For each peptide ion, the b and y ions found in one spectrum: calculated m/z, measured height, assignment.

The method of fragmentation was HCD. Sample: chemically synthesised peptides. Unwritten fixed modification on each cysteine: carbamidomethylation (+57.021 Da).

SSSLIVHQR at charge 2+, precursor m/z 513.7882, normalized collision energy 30
{175.071, 125} (b2)
{175.119, 117} (y1)
{262.103, 148} (b3)
{303.178, 229} (y2)
{326.698, 156} (y5++)
{375.187, 291} (b4)
{383.240, 146} (y6++)
{426.756, 442} (y7++)
{440.236, 594} (y3)
{470.272, 242} (y8++)
{488.271, 140} (b5)
{539.305, 999} (y4)
{652.389, 696} (y5)
{724.399, 48} (b7)
{765.473, 146} (y6)
{852.505, 194} (y7)

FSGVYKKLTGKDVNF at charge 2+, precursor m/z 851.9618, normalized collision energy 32
{166.086, 102} (y1)
{235.108, 329} (b2)
{280.129, 427} (y2)
{292.129, 564} (b3)
{379.198, 228} (y3)
{391.198, 531} (b4)
{554.261, 206} (b5)
{575.335, 74} (y10++)
{605.353, 402} (b11++)
{622.320, 86} (y5)
{656.867, 145} (y11++)
{662.867, 652} (b12++)
{679.341, 306} (y6)
{682.356, 118} (b6)
{712.401, 999} (b13++)
{734.912, 149} (y13++)
{769.422, 855} (b14++)
{778.428, 665} (y14++)
{780.389, 354} (y7)
{810.451, 252} (b7)
{893.473, 343} (y8)
{923.535, 403} (b8)
{1021.568, 488} (y9)
{1024.583, 240} (b9)
{1081.604, 101} (b10)
{1149.663, 372} (y10)
{1209.699, 148} (b11)
{1312.726, 361} (y11)
{1324.726, 160} (b12)
{1423.794, 163} (b13)

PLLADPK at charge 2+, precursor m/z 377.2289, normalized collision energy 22
{147.113, 45} (y1)
{211.144, 157} (b2)
{244.166, 999} (y2)
{324.228, 62} (b3)
{359.193, 19} (y3)
{395.265, 38} (b4)
{510.292, 757} (b5)
{543.314, 146} (y5)
{656.398, 59} (y6)

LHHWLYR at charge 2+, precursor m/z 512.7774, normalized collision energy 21
{175.119, 35} (y1)
{251.150, 777} (b2)
{338.182, 30} (y2)
{387.706, 217} (y5++)
{388.209, 235} (b3)
{451.266, 62} (y3)
{456.235, 313} (y6++)
{574.288, 29} (b4)
{637.346, 265} (y4)
{774.405, 999} (y5)

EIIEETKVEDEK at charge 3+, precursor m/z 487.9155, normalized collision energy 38
{147.113, 658} (y1)
{243.134, 626} (b2)
{276.155, 999} (y2)
{374.198, 86} (y6++)
{391.182, 362} (y3)
{424.722, 167} (y7++)
{489.243, 62} (y8++)
{520.225, 548} (y4)
{553.764, 183} (y9++)
{610.306, 66} (y10++)
{619.293, 876} (y5)
{747.388, 344} (y6)
{848.436, 468} (y7)
{977.479, 246} (y8)
{1106.521, 168} (y9)

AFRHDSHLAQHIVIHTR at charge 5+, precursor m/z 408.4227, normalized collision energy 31
{175.119, 432} (y1)
{207.116, 282} (y3++)
{263.658, 96} (y4++)
{276.167, 482} (y2)
{313.193, 51} (y5++)
{314.154, 204} (b5++)
{369.735, 108} (y6++)
{413.226, 707} (y3)
{426.199, 522} (b7++)
{434.215, 75} (b11+++)
{438.264, 279} (y7++)
{482.741, 327} (b8++)
{518.260, 205} (b9++)
{526.310, 582} (y4)
{537.812, 74} (y9++)
{582.289, 456} (b10++)
{625.378, 999} (y5)
{627.300, 456} (b5)
{650.818, 383} (b11++)
{714.332, 241} (b6)
{738.462, 347} (y6)
{851.391, 68} (b7)

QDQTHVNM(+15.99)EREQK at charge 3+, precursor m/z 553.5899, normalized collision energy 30
{147.113, 505} (y1)
{244.093, 409} (b2)
{275.171, 478} (y2)
{475.722, 483} (y7++)
{525.256, 725} (y8++)
{593.785, 904} (y9++)
{644.309, 999} (y10++)
{692.799, 139} (b11++)
{708.338, 438} (y11++)
{756.828, 189} (b12++)
{765.852, 813} (y12++)
{950.436, 402} (y7)

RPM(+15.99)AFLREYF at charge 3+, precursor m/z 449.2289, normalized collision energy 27
{166.086, 542} (y1)
{201.102, 234} (b3++)
{236.620, 33} (b4++)
{254.161, 299} (b2)
{310.155, 14} (b5++)
{329.150, 40} (y2)
{401.197, 190} (b3)
{444.747, 116} (b7++)
{472.234, 564} (b4)
{473.245, 106} (y7++)
{509.269, 722} (b8++)
{590.800, 999} (b9++)
{614.293, 290} (y4)
{619.302, 187} (b5)
{727.377, 712} (y5)
{874.446, 192} (y6)
{945.483, 54} (y7)

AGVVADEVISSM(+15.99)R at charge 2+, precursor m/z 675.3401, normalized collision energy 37
{129.066, 46} (b2)
{175.119, 135} (y1)
{228.134, 999} (b3)
{322.154, 19} (y2)
{327.203, 149} (b4)
{398.240, 32} (b5)
{409.186, 67} (y3)
{496.218, 297} (y4)
{513.267, 19} (b6)
{609.302, 313} (y5)
{642.309, 45} (b7)
{708.371, 161} (y6)
{741.378, 10} (b8)
{837.413, 139} (y7)
{952.440, 217} (y8)
{1023.478, 294} (y9)
{1122.546, 78} (y10)

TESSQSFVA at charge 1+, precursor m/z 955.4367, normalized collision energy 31
{231.098, 999} (b2)
{318.130, 967} (b3)
{533.220, 321} (b5)
{620.252, 485} (b6)
{767.321, 361} (b7)

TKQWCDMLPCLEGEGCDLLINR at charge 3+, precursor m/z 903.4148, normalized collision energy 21
{175.119, 34} (y1)
{230.150, 24} (b2)
{289.162, 193} (y2)
{402.246, 134} (y3)
{452.239, 28} (y7++)
{515.330, 97} (y4)
{545.271, 27} (y9++)
{573.782, 53} (y10++)
{628.414, 58} (y5)
{638.304, 23} (y11++)
{660.780, 37} (b10++)
{694.846, 24} (y12++)
{704.318, 36} (b5)
{717.322, 48} (b11++)
{743.441, 56} (y6)
{774.861, 26} (y13++)
{781.844, 98} (b12++)
{823.387, 638} (y14++)
{874.876, 46} (b14++)
{879.929, 76} (y15++)
{903.472, 999} (y7)
{950.386, 68} (b7)
{960.493, 234} (y8)
{1063.470, 424} (b8)
{1089.536, 57} (y9)
{1146.557, 175} (y10)
{1275.600, 85} (y11)
{1388.684, 33} (y12)

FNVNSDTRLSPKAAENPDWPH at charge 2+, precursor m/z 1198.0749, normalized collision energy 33
{156.077, 608} (y1)
{253.130, 999} (y2)
{262.119, 218} (b2)
{439.209, 199} (y3)
{651.289, 210} (y5)
{859.934, 79} (y15++)
{872.934, 58} (b16++)
{934.438, 60} (b8)
{978.974, 105} (b18++)
{1047.522, 100} (b9)
{1072.014, 66} (b19++)
{1134.554, 246} (b10)
{1359.702, 71} (b12)
{1630.818, 89} (b15)
{1956.941, 159} (b18)

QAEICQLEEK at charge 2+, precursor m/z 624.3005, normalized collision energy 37
{147.113, 498} (y1)
{200.103, 336} (b2)
{276.155, 599} (y2)
{329.146, 324} (b3)
{403.689, 57} (y6++)
{405.198, 391} (y3)
{442.230, 46} (b4)
{460.231, 12} (y7++)
{518.282, 647} (y4)
{602.260, 64} (b5)
{646.341, 244} (y5)
{730.319, 12} (b6)
{806.371, 999} (y6)
{919.455, 296} (y7)
{1048.498, 212} (y8)
{1101.488, 25} (b9)
{1119.535, 75} (y9)